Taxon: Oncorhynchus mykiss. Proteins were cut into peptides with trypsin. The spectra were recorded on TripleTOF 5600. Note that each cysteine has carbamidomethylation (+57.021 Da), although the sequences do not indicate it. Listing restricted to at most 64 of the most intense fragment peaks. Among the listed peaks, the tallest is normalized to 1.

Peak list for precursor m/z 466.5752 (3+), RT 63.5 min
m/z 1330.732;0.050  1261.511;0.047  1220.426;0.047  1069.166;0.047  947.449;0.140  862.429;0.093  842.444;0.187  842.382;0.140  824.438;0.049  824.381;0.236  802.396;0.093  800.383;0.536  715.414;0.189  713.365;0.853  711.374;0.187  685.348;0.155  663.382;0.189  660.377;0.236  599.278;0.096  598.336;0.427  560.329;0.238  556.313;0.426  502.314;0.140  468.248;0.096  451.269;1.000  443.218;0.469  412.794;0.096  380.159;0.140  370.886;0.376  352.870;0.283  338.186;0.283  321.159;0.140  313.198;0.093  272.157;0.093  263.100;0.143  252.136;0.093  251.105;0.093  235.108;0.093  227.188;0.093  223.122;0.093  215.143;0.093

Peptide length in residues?
12 residues long.

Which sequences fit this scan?
KGADALEDFLYR [near certain]

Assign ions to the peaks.
- 321.159: y2-NH3
- 338.186: y2
- 443.218: b5
- 451.269: y3
- 556.313: b6
- 598.336: y4
- 685.348: b7
- 713.365: y5
- 800.383: b8
- 947.449: b9